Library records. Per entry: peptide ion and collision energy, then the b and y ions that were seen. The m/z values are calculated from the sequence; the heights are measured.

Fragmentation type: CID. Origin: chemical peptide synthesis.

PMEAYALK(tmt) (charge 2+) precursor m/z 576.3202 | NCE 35
[376.276,100] "y1"
[560.397,96] "y3"
[489.360,81] "y2"
[723.460,59] "y4"
[776.365,42] "b7"
[663.281,40] "b6"
[429.180,35] "b4"
[923.540,29] "y6"
[592.244,27] "b5"
[358.143,25] "b3"
[794.497,25] "y5"
[229.101,14] "b2"
[527.794,5] "y7²⁺"
[462.274,2] "y6²⁺"

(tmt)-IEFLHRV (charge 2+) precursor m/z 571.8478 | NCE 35
[513.308,100] "b6²⁺"
[472.297,37] "b2"
[732.449,27] "b4"
[671.399,26] "y5"
[800.441,26] "y6"
[343.254,20] "b1"
[435.258,15] "b5²⁺"
[869.508,13] "b5"
[524.330,12] "y4"
[619.365,9] "b3"
[411.246,5] "y3"
[400.724,3] "y6²⁺"
[274.187,2] "y2"

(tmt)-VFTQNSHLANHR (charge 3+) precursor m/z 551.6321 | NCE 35
[497.258,100] "y4"
[610.342,94] "y5"
[522.277,77] "b7²⁺"
[739.889,45] "b11²⁺"
[906.488,39] "b6"
[374.204,32] "y6²⁺"
[747.401,32] "y6"
[671.359,31] "b10²⁺"
[578.819,28] "b8²⁺"
[417.720,25] "y7²⁺"
[705.413,25] "b4"
[614.338,21] "b9²⁺"
[426.221,20] "y3"
[819.456,20] "b5"
[175.119,17] "y1"
[476.307,17] "b2"
[538.771,15] "y9²⁺"
[577.355,15] "b3"
[662.829,10] "y11²⁺"
[834.433,10] "y7"
[312.178,8] "y2"
[329.239,8] "b1"
[474.742,8] "y8²⁺"
[948.476,7] "y8"
[305.675,4] "y5²⁺"
[249.133,3] "y4²⁺"
[589.295,1] "y10²⁺"
[1043.547,1] "b7"

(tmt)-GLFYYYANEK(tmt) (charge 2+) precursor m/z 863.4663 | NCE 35
[547.344,100] "b3"
[710.407,99] "b4"
[1179.588,97] "y7"
[1016.525,85] "y6"
[505.318,84] "y2"
[376.276,66] "y1"
[1036.534,62] "b6"
[1326.657,60] "y8"
[690.398,56] "y4"
[853.462,54] "y5"
[873.471,54] "b5"
[400.276,50] "b2"
[1350.657,47] "b9"
[619.361,46] "y3"
[1107.571,43] "b7"
[1221.614,26] "b8"
[287.192,15] "b1"
[1439.741,9] "y9"
[590.298,1] "y7²⁺"

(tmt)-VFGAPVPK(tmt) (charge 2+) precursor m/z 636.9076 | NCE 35
[604.366,100] "b4"
[473.328,92] "y2"
[376.276,53] "y1"
[669.450,50] "y4"
[572.397,41] "y3"
[800.487,35] "b6"
[944.577,33] "y7"
[329.239,20] "b1"
[797.508,20] "y6"
[533.328,17] "b3"
[476.307,16] "b2"
[472.792,11] "y7²⁺"
[897.540,10] "b7"
[740.487,8] "y5"
[701.418,6] "b5"
[370.747,3] "y5²⁺"
[399.258,2] "y6²⁺"